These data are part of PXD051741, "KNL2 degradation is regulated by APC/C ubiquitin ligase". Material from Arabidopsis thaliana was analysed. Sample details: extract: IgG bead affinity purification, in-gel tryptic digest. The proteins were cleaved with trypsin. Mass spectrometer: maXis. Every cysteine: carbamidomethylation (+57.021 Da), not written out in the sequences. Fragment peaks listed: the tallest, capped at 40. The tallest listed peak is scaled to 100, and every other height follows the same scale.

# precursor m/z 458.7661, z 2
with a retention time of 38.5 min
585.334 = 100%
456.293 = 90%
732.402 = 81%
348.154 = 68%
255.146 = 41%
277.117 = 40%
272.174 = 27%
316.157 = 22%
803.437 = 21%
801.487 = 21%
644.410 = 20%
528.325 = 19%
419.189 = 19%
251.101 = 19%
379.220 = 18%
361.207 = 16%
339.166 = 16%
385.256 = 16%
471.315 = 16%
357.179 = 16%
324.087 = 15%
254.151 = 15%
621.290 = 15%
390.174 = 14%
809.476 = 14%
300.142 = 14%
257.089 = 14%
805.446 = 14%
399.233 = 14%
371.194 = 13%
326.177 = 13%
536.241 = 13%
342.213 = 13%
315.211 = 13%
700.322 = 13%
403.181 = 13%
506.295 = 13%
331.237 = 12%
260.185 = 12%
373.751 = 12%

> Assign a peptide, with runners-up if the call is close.
IAFEAIPR - very strong, 99%

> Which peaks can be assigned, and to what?
* 272.174 = y2
* 385.256 = y3
* 456.293 = y4
* 585.334 = y5
* 732.402 = y6
* 803.437 = y7
* 255.146 = y2-NH3
* 348.154 = internal AFE
* 419.189 = internal AFEA

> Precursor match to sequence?
We calculate m/z 458.7662, so the error is -0.2 ppm.

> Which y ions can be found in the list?
y2, y3, y4, y5, y6 and y7.